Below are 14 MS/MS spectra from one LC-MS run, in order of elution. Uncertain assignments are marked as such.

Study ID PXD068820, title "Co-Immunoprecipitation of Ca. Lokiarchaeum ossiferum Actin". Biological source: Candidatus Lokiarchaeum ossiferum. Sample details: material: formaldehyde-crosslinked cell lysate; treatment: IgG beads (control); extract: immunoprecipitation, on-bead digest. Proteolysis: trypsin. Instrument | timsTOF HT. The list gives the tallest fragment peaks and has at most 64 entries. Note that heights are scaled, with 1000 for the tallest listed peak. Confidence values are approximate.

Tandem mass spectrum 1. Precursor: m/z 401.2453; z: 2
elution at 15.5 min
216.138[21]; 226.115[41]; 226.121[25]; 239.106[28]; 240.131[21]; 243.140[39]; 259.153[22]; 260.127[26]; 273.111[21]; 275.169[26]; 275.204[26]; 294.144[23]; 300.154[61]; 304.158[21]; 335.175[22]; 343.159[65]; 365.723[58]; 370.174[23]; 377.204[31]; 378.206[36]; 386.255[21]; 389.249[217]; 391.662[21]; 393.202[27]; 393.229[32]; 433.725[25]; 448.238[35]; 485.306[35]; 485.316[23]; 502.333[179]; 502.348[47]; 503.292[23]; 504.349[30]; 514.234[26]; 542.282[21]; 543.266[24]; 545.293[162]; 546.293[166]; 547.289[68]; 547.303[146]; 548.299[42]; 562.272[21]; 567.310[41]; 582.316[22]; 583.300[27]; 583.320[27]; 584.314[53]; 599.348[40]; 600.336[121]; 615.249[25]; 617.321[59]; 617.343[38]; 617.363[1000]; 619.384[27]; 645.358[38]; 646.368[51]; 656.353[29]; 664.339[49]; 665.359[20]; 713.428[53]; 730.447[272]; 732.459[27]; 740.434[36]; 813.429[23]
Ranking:
- ALDINKK, 98%
Bond coverage: 5 of 6
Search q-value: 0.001
Neutral mass: 800.476 Da
Stretches of unproven order: none
Identified fragments:
y2: 275.204
y3: 389.249
y4: 502.333
y5: 617.363
y6: 730.447
y6++: 365.723
b3: 300.154
y4-NH3: 485.306
y5-H2O: 599.348
y5-NH3: 600.336
y6-NH3: 713.428
DIN internal: 343.159

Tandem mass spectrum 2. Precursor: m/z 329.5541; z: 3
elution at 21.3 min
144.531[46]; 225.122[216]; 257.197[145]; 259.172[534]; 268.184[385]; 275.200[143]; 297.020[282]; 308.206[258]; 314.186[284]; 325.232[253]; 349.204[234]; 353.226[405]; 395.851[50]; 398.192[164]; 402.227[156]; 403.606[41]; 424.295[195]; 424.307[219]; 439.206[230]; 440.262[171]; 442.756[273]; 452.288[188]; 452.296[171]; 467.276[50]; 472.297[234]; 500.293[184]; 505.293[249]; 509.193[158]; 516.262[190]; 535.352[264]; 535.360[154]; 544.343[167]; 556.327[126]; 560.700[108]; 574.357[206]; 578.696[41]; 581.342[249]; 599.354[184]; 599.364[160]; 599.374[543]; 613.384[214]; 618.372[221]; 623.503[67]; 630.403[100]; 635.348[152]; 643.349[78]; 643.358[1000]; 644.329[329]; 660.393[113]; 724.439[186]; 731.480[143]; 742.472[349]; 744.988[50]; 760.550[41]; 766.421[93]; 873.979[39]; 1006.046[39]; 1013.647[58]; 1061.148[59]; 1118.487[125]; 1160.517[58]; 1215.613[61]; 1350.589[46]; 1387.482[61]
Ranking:
- VRPVFIKK, 85%
Bond coverage: 4 of 7
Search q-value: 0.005
Neutral mass: 985.640 Da
Stretches of unproven order: V1-R2, I6-K8
Identified fragments:
y4: 535.360
y4++: 268.184
y6: 731.480
b3: 353.226
b4: 452.296
b5: 599.364
y2-H2O: 257.197
a3: 325.232

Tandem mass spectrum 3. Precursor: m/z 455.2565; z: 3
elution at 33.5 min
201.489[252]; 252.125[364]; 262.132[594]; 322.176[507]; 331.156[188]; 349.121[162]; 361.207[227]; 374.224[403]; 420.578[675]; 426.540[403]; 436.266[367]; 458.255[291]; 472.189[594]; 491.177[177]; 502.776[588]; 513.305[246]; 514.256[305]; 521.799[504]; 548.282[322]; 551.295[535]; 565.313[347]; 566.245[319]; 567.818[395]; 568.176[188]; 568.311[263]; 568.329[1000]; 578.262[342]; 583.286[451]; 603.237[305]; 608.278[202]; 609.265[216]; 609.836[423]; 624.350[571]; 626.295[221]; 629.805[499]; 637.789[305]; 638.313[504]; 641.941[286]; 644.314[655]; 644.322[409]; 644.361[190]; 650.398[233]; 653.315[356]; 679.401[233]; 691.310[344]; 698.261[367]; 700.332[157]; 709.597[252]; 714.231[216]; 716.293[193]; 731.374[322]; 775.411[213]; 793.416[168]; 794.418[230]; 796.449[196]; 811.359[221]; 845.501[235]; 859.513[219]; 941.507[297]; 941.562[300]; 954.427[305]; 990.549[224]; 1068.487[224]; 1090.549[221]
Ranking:
- DLGHKIEIPVDK, 90%
Bond coverage: 6 of 11
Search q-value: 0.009
Neutral mass: 1362.748 Da
Stretches of unproven order: D1-L2, G3-H4, I6-E7, V10-K12
Identified fragments:
y3: 361.207
y4: 458.255
y8: 941.562
y10++: 568.329
b5: 551.295
b7: 793.416
y7-NH3: 796.449
b7-H2O: 775.411

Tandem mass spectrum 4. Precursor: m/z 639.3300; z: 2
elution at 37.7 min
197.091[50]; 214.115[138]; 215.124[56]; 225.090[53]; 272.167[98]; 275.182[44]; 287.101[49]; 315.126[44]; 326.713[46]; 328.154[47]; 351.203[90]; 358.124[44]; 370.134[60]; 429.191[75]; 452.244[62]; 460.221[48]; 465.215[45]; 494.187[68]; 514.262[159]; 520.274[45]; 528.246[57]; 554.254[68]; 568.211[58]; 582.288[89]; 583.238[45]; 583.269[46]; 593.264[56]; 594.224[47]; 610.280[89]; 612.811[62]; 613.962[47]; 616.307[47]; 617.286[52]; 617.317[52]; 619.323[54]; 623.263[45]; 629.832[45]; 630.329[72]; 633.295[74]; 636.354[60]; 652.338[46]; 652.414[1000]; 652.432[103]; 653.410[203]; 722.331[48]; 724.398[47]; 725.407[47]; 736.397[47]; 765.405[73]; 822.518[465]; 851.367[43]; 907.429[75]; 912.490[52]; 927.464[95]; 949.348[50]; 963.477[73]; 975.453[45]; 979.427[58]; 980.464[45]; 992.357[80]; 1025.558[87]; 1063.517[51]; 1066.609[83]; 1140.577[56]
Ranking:
- HDISTPIYFGK, 90%
Bond coverage: 6 of 10
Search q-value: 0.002
Neutral mass: 1276.645 Da
Stretches of unproven order: S4-T5, P6-I7, F9-K11
Identified fragments:
y3: 351.203
y4: 514.262
y6: 724.398
y8: 912.490
y9: 1025.558
y10: 1140.577
b5: 554.254
b8: 927.464
b6-H2O: 633.295
parent-H2O++: 630.329

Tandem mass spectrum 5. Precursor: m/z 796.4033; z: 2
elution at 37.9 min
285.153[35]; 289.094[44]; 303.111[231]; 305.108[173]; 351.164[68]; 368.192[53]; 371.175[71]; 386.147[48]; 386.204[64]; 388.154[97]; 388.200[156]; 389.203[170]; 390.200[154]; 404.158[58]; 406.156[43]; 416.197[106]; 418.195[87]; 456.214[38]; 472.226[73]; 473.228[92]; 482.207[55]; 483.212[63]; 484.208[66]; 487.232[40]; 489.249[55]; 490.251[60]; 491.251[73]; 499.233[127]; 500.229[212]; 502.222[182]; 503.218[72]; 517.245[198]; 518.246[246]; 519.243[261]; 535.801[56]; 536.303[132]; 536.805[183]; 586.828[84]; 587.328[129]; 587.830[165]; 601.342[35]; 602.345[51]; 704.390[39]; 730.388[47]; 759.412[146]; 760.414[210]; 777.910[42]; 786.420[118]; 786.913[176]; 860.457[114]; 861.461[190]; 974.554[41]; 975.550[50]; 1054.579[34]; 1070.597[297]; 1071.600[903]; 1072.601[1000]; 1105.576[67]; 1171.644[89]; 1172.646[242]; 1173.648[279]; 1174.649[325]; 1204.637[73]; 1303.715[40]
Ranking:
- C[Carbamidomethyl]QVVTDDLTVTNVK, 60%
Neutral mass: 1590.792 Da
Identified fragments:
y10: 1105.576
y11: 1204.637
y12: 1303.715
b2: 289.094
b4: 487.232

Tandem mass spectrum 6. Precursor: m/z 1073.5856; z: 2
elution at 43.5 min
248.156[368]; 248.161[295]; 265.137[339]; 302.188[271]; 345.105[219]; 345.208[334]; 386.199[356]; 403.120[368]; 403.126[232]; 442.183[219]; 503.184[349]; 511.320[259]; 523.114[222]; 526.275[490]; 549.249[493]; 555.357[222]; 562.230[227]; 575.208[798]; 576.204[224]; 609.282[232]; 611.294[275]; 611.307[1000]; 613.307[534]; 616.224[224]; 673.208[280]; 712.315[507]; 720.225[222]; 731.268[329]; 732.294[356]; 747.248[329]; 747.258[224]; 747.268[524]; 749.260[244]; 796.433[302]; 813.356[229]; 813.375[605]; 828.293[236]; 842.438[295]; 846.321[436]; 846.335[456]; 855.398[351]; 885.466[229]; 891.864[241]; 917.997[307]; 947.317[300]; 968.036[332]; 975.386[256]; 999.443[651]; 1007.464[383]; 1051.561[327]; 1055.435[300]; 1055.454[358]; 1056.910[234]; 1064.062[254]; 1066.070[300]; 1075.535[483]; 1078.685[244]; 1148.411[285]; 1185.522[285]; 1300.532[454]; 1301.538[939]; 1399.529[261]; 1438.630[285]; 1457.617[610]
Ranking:
- VLTHC[Carbamidomethyl]PIITNINGASPITPK, 60%
Neutral mass: 2145.157 Da
Identified fragments:
y3: 345.208
y5: 555.357
b5: 611.294

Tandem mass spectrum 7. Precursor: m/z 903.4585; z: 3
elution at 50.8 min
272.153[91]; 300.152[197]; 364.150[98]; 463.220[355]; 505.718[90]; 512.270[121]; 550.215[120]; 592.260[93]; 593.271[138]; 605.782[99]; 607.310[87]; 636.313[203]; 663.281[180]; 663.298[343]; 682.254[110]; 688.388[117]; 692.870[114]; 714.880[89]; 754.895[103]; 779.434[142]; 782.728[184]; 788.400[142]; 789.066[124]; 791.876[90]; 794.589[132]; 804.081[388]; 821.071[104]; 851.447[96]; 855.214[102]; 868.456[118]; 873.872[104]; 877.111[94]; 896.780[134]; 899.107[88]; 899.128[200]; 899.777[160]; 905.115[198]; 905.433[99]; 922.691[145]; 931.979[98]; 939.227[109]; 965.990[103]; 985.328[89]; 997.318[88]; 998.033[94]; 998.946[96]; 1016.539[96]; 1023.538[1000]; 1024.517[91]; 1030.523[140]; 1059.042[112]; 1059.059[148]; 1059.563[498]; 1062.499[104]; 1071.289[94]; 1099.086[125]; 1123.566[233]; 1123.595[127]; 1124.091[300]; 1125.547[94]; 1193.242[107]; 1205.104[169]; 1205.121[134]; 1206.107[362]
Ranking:
- DAIYEAPNVVQPIVSHEDMPVTGVK, 90%
Bond coverage: 7 of 24
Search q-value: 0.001
Neutral mass: 2707.354 Da
Stretches of unproven order: D1-I3, P7-V9, V10-Q11, P12-E17, D18-K25
Identified fragments:
y14++: 754.895
y16++: 868.456
y19++: 1023.538
y20++: 1059.059
y21++: 1123.566
y22++: 1205.104
b3: 300.152
b4: 463.220
b5: 592.260
b6: 663.298
b17++: 931.979
y18-H2O++: 965.990
YEA internal: 364.150

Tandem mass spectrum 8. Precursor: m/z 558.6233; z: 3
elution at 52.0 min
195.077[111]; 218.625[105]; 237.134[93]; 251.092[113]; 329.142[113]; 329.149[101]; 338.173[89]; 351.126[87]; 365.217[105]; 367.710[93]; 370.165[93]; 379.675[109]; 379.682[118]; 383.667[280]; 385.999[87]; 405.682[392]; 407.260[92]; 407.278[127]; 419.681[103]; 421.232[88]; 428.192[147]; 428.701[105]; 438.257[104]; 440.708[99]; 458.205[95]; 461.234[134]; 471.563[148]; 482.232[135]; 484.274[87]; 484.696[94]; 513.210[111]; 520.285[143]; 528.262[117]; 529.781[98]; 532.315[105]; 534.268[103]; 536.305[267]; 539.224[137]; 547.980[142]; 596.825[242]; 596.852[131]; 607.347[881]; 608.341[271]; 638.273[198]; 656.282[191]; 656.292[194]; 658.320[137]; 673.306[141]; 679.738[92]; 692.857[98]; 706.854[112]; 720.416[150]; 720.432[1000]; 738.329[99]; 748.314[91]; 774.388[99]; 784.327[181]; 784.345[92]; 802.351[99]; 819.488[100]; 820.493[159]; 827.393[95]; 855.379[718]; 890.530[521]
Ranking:
- GTHVC[Carbamidomethyl]TQAVLAEFLK, 99%
Bond coverage: 7 of 14
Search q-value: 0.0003
Neutral mass: 1672.848 Da
Stretches of unproven order: G1-T6, F13-K15
Identified fragments:
y3: 407.260
y4: 536.305
y5: 607.347
y6: 720.432
y7: 819.488
y8: 890.530
b6: 656.282
b7: 784.345
b8: 855.379
b8++: 428.192
b10++: 534.268
b6-H2O: 638.273
b7-H2O++: 383.667
b8-NH3++: 419.681
HV internal: 237.134

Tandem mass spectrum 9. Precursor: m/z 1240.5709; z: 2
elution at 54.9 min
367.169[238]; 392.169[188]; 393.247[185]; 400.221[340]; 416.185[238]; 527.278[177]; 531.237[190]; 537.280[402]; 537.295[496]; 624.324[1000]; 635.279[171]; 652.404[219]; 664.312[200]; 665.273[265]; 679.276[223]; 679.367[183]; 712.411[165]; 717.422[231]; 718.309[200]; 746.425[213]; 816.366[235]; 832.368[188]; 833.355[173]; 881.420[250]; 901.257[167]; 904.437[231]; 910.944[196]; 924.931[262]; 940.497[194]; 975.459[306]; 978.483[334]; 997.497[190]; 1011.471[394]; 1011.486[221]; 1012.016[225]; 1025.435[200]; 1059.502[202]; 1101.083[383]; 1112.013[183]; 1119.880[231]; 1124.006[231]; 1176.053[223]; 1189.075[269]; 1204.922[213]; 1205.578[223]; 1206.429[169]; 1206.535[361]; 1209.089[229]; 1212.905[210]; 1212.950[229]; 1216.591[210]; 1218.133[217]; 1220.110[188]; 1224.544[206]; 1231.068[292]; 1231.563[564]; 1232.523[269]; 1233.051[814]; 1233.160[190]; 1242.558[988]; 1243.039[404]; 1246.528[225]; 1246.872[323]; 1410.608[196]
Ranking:
- IAC[Carbamidomethyl]DAMGINEDIYNYLSHPQR, 90%
Bond coverage: 5 of 20
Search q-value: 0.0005
Neutral mass: 2479.127 Da
Stretches of unproven order: I1-A5, M6-G7, N9-L16, H18-R21
Identified fragments:
y4: 537.295
y5: 624.324
y14++: 881.420
y16++: 975.459
b8: 832.368
y8-NH3: 997.497
y13-NH3++: 816.366
y18-H2O++: 1059.502
parent-H2O++: 1231.563

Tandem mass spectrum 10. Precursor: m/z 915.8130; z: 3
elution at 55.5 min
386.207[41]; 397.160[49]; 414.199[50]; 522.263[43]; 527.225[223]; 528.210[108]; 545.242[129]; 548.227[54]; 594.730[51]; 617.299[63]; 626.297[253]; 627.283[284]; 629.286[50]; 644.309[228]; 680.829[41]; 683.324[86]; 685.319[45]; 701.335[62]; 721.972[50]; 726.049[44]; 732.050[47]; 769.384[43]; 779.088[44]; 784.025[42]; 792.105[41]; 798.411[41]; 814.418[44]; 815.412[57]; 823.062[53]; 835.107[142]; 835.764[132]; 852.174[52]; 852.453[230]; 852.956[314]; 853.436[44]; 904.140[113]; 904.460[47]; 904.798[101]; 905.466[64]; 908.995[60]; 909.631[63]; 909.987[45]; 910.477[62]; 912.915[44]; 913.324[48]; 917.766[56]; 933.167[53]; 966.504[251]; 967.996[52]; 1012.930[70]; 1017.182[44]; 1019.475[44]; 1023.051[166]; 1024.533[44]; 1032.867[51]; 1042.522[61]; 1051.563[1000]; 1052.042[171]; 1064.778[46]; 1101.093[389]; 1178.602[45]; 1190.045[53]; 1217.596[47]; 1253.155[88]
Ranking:
- EIGNMVGLDLPINPTSHEAAITEPVK, 90%
Bond coverage: 8 of 25
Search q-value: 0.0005
Neutral mass: 2744.417 Da
Stretches of unproven order: E1-I2, G3-N4, P11-K26
Identified fragments:
y16++: 852.453
y17++: 908.995
y18++: 966.504
y19++: 1023.051
y20++: 1051.563
y21++: 1101.093
y24+++: 835.107
b4: 414.199
b5: 545.242
b6: 644.309
b7: 701.335
b8: 814.418
b10: 1042.522
b5-H2O: 527.225
b5-NH3: 528.210
b6-H2O: 626.297
b6-NH3: 627.283
b7-H2O: 683.324
a4: 386.207
y16++ 13C: 852.956

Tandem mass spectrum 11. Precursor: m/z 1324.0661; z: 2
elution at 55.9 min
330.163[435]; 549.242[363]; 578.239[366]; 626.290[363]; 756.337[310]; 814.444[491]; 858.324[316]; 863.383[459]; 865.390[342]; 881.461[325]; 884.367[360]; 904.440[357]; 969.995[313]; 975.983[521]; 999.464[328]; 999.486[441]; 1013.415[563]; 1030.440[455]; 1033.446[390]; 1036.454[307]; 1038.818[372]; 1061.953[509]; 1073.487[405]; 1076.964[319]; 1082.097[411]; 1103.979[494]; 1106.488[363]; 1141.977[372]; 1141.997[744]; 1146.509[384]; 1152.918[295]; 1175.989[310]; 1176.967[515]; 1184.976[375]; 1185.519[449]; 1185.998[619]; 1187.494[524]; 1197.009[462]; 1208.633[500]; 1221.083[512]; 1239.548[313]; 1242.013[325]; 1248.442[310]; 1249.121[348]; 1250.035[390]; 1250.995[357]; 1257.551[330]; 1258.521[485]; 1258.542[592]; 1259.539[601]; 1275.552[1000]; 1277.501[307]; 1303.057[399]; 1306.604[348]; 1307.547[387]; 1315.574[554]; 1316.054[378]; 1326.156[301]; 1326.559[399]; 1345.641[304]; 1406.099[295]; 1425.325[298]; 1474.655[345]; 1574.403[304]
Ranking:
- EYDVAREPGEEPVYEEEEMSFL, 90%
Bond coverage: 10 of 21
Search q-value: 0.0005
Neutral mass: 2646.118 Da
Stretches of unproven order: Y2-A5, R6-E7, P8-E10, P12-Y14, E18-S20
Identified fragments:
y5: 626.290
y7: 884.367
y8: 1013.415
y21++: 1259.539
b5: 578.239
b7: 863.383
b10: 1146.509
b11: 1275.552
b20++: 1184.976
b21++: 1258.521
y18-H2O++: 1061.953
b9-H2O: 999.464
b11-H2O: 1257.551
b20-H2O++: 1175.989
b21-NH3++: 1250.035
parent-NH3++: 1315.574

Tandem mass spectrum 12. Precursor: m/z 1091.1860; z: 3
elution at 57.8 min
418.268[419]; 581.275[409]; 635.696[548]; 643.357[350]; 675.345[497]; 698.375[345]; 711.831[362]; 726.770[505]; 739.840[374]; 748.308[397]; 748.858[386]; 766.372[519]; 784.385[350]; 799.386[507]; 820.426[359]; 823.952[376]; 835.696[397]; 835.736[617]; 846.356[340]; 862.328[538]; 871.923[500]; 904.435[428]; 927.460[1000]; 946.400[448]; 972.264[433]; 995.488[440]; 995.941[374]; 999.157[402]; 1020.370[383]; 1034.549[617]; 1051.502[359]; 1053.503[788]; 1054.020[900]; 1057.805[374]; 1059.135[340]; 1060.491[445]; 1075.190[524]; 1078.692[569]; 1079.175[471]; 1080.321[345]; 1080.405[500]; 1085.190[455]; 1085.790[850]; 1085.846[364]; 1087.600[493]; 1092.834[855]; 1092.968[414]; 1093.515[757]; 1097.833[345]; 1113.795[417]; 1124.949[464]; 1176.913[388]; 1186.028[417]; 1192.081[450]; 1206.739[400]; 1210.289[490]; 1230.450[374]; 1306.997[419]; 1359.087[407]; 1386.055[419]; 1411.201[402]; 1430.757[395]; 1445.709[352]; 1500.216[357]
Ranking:
- NYPFNVHVAGDQPGVFTYVDFEDNQIGTK, 60%
Neutral mass: 3270.536 Da
Identified fragments:
y4: 418.268
y8: 904.435
y9: 1051.502
b14++: 748.858
b16++: 871.923
b19++: 1053.503
y22-NH3++: 1192.081
b13-NH3++: 711.831
b14-H2O++: 739.840
parent-H2O+++: 1085.190

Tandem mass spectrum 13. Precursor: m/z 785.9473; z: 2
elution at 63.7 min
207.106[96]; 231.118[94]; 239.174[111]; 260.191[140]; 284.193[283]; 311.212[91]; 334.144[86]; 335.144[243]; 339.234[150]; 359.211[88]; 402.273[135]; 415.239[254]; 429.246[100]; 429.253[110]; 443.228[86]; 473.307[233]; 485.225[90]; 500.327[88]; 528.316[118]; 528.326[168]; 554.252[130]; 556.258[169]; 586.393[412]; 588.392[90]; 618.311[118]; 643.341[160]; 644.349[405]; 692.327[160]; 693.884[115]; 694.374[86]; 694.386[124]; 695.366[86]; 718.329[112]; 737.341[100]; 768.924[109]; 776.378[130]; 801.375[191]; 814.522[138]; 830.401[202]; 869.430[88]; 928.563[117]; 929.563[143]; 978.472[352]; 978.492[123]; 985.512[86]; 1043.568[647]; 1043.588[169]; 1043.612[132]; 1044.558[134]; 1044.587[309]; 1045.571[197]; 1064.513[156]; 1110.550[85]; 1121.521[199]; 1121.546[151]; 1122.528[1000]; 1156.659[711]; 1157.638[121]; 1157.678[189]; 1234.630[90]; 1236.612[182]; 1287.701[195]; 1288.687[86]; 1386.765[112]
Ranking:
- IAVMLDDNIIAAALK, 99%
Bond coverage: 8 of 14
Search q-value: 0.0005
Neutral mass: 1569.880 Da
Stretches of unproven order: I1-A2, D7-I9, A12-K15
Identified fragments:
y4: 402.273
y5: 473.307
y6: 586.393
y9: 928.563
y10: 1043.568
y11: 1156.659
y12: 1287.701
y12++: 644.349
y13: 1386.765
y13++: 693.884
b3: 284.193
b4: 415.239
b5: 528.326
b6: 643.341
b9: 985.512
a5: 500.327
y13++ 13C: 694.386

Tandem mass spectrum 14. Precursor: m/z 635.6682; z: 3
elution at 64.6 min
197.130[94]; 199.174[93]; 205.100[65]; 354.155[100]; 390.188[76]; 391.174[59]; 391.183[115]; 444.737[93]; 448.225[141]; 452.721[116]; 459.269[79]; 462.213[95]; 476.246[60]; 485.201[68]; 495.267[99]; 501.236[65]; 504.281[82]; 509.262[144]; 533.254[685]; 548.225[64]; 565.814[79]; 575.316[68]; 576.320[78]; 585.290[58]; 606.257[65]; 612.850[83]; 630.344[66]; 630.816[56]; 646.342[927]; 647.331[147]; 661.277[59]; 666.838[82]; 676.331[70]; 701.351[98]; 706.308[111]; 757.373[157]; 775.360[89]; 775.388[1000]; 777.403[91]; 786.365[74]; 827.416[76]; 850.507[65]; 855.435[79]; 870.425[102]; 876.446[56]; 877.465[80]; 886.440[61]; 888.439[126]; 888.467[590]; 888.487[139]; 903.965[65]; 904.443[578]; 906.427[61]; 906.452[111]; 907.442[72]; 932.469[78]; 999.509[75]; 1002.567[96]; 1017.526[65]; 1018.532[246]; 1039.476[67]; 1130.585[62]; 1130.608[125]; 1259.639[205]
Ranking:
- FKEIGNAKIEAEASIER, 85%
Bond coverage: 5 of 16
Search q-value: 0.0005
Neutral mass: 1903.983 Da
Stretches of unproven order: F1-G5, N6-K8, A11-A13, S14-R17
Identified fragments:
y4: 504.281
y7: 775.388
y8: 904.443
y8++: 452.721
y9: 1017.526
y9++: 509.262
b5: 575.316
b8: 888.487
b10: 1130.608
b10++: 565.814
y7-H2O: 757.373
y8-H2O: 886.440
y9-H2O: 999.509